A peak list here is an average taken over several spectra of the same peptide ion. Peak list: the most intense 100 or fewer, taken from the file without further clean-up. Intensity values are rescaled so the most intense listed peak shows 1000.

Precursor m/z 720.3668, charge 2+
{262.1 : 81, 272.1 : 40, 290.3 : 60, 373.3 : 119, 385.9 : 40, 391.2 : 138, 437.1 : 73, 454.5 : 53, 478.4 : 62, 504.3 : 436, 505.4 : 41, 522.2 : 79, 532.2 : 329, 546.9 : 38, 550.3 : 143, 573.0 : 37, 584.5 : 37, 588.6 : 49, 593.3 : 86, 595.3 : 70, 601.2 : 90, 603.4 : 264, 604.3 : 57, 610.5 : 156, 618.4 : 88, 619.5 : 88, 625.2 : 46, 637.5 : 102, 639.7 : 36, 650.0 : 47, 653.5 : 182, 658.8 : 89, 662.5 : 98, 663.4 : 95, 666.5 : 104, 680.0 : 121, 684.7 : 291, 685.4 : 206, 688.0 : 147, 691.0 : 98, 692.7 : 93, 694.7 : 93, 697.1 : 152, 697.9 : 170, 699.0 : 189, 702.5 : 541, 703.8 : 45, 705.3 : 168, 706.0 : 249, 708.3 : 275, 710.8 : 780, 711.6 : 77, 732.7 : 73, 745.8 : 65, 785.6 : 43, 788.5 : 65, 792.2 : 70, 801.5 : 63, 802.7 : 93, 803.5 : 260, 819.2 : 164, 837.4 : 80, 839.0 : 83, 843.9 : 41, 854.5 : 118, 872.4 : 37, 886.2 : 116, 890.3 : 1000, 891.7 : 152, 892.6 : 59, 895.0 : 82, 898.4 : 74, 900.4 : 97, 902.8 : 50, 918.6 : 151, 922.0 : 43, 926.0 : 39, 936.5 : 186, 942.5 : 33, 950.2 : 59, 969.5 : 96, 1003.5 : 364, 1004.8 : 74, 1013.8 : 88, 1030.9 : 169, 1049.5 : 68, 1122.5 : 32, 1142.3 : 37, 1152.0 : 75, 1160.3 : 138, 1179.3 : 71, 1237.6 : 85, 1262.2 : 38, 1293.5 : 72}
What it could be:
  SDSFLSSIVLEDK [99%]
Modified residues: none
Calculated monoisotopic mass: 1438.7191 Da
Explained intensity: 31%
Bond coverage: 7 of 12
Source protein: tRNA wybutosine-synthesizing protein 4 (ppm2, O60157)
Position in protein: 133-145
Organism: Schizosaccharomyces pombe
Assignments:
391.2 → y3+
504.3 → y4+
603.4 → y5+
803.5 → y7+
890.3 → y8+
1003.5 → y9+
1237.6 → y11+
437.1 → b4+
550.3 → b5+
837.4 → b8+
936.5 → b9+
1049.5 → b10+
272.1 → b3-H2O+
532.2 → b5-H2O+
522.2 → a5+
262.1 → a3+ or y2+
505.4 → y4+ M+1
604.3 → y5+ M+1

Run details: Organism(s): Schizosaccharomyces pombe. Fragmentation = CID. Fragments were measured at unit resolution, so match them within 0.5 m/z.